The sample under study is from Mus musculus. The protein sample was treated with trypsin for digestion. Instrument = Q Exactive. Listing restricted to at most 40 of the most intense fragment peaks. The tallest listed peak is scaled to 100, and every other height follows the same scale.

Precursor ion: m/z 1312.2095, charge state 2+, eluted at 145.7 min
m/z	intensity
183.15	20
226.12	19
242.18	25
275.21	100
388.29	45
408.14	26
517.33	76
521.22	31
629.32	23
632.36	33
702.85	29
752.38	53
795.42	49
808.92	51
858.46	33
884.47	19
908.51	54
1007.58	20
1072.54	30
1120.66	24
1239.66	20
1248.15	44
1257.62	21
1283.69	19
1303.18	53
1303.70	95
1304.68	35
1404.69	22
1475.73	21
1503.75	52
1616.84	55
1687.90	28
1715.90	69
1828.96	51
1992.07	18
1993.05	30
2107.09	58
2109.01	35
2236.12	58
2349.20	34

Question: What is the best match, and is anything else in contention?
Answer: GAWSNVLRGMGGAFVLVLYDEIKK - 99%

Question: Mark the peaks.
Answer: 242.18 (internal IK), 275.21 (y2), 388.29 (y3), 408.14 (internal YDE), 517.33 (y4), 521.22 (internal LYDE), 629.32 (b13²⁺), 632.36 (y5), 702.85 (b14²⁺), 752.38 (b15²⁺), 795.42 (y6), 808.92 (b16²⁺), 858.46 (b17²⁺), 884.47 (b8), 908.51 (y7), 1007.58 (y8), 1072.54 (b10), 1120.66 (y9), 1239.66 (y22-NH3²⁺), 1257.62 (b13), 1283.69 (y23²⁺), 1303.18 (prec-H2O²⁺), 1303.70 (prec-NH3²⁺), 1404.69 (b14), 1503.75 (b15), 1616.84 (b16), 1687.90 (a17), 1715.90 (b17), 1828.96 (b18), 1992.07 (b19), 2107.09 (b20), 2236.12 (b21), 2349.20 (b22)

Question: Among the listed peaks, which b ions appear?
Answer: b8, b10, b13, b14, b15, b16, b17, b18, b19, b20, b21 and b22.

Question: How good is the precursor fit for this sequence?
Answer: Computed m/z 1312.2069, giving +2.0 ppm error.

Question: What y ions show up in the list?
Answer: y2, y3, y4, y5, y6, y7, y8, y9 and y23.